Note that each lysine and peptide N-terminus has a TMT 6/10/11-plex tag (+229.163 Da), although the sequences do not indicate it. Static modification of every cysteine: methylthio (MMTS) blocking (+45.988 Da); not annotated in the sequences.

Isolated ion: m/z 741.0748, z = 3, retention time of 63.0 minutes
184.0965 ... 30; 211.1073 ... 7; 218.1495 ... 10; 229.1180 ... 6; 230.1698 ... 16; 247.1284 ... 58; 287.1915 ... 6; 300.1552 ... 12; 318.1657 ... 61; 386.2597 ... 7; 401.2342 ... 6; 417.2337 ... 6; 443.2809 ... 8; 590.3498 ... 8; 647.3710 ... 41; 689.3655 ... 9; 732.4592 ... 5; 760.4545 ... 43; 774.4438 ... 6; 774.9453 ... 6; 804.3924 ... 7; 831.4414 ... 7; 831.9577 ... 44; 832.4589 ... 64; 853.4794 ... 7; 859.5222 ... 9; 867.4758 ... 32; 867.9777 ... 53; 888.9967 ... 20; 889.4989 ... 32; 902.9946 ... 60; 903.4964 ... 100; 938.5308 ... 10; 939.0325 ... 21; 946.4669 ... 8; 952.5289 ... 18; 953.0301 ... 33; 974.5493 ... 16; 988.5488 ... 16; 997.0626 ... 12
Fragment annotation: none
Suggested sequence: no reliable match
Observed mass: 2220.203 Da

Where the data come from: The sample material stems from Mus musculus. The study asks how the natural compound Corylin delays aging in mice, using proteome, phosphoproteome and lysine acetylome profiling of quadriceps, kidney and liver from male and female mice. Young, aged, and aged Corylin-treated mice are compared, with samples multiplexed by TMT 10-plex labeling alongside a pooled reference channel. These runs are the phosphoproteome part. The sample: strain: C57BL/6J; material: quadriceps muscle; extract: TiO2 phosphopeptide enrichment (acetyl-lysine flow-through); sex: female; mixed groups: young, aged, aged + Corylin, pooled reference. The sample was digested using trypsin. Instrument for these spectra: Orbitrap Fusion Lumos.